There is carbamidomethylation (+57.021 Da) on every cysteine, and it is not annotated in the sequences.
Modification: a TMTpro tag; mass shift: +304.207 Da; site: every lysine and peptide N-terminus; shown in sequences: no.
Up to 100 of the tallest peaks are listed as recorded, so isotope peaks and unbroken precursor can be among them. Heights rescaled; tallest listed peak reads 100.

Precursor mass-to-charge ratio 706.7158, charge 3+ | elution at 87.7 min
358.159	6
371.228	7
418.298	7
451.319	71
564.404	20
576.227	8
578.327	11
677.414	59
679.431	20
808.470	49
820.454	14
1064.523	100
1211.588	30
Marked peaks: 451.319 y1+ +K | 564.404 y2+ +L | 679.431 y3+ +D | 808.470 y4+ +E | 418.298 b1+ +L | 578.327 b2+ +C | 820.454 b4+ +EL | 1064.523 b6+ +ED | 1211.588 b7+ +F | 358.159 internal LED
Call: LCELEDFVEDLK, 99%
Mods: only the fixed ones
Molecular formula: C82[13C]14H154N16[15N]4O30S
Calculated mass: 2117.1212 Da
Mass error: +2.1 ppm
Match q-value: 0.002
From protein: Sickle tail protein homolog (KIAA1217, Q5T5P2)
Residues: 725-736
Organism: Homo sapiens
Residues the ladder does not order: E3-L4, E5-D6

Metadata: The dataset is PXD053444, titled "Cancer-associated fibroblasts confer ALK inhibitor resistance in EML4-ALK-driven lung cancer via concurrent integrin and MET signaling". The analysed material came from Homo sapiens. Experimental condition: run type: fraction series; extract: whole proteome (no phospho-enrichment); tmt channels: vehicle (DMSO) or ALK inhibitor (AL1), monoculture or coculture with fibroblasts, 4 replicates each; fraction: 13. The enzyme used for digestion was trypsin. Mass spectrometer used: Q Exactive.